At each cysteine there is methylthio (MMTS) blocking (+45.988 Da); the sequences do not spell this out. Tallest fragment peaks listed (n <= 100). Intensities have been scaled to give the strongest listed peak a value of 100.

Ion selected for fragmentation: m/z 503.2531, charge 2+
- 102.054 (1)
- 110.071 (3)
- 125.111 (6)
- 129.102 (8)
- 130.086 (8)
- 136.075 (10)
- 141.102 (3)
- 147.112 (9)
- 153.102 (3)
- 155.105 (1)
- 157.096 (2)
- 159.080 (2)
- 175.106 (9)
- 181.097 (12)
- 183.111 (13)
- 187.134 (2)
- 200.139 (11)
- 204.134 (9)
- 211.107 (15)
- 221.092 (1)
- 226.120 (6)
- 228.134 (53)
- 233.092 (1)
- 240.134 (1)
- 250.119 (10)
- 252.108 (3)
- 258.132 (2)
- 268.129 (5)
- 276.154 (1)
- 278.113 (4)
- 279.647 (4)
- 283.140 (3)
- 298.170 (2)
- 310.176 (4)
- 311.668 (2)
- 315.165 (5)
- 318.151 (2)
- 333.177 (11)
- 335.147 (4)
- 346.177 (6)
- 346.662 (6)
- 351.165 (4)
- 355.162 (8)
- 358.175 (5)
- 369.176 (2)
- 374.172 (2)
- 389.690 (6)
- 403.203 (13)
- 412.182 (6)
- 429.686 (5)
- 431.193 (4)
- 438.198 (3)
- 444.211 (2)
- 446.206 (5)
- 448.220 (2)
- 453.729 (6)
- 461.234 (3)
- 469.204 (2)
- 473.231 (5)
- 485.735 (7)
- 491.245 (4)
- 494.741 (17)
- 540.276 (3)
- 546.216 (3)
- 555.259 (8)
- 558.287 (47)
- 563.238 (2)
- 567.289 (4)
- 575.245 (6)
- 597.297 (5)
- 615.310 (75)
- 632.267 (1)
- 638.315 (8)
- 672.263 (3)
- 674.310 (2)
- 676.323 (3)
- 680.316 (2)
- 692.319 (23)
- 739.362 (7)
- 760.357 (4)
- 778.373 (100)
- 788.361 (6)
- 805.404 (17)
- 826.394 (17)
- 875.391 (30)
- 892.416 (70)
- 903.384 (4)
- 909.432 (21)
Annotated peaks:
mz,ion
147.112,y1
204.134,y2
333.177,y3
461.234,y4
558.287,y5
279.647,y5 2+
615.310,y6
778.373,y7
389.690,y7 2+
892.416,y8
228.134,b2
448.220,b4
129.102,y1-H2O
130.086,y1-NH3
315.165,y3-H2O
444.211,y4-NH3
540.276,y5-H2O
597.297,y6-H2O
760.357,y7-H2O
875.391,y8-NH3
438.198,y8-NH3 2+
211.107,b2-NH3
374.172,b3-NH3
431.193,b4-NH3
200.139,a2
494.741,prec-NH3 2+
221.092,int(YG)
226.120,int(PQ)
250.119,int(NY-CO)
278.113,int(NY)
283.140,int(GPQ)
355.162,int(PQE)
412.182,int(GPQE)
446.206,int(YGPQ)
102.054,immonium E
136.075,immonium Y
Peptide call: INYGPQEGK
Confidence: 99%
Mods: none; Monoisotopic mass: 1004.4927 Da; Backbone bonds with an ion: 8 of 8; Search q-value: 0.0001; Stretches of unproven order: none

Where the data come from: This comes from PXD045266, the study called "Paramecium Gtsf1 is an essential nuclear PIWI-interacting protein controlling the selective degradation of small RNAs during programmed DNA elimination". The origin of the sample is Paramecium triaurelia. Sample conditions: strain: 51; material: whole cells; time: about 1.5 h before onset of autogamy; extract: anti-FLAG immunoprecipitation. Proteins were subjected to digestion with trypsin. Measurements were performed with LTQ Orbitrap Elite as the instrument.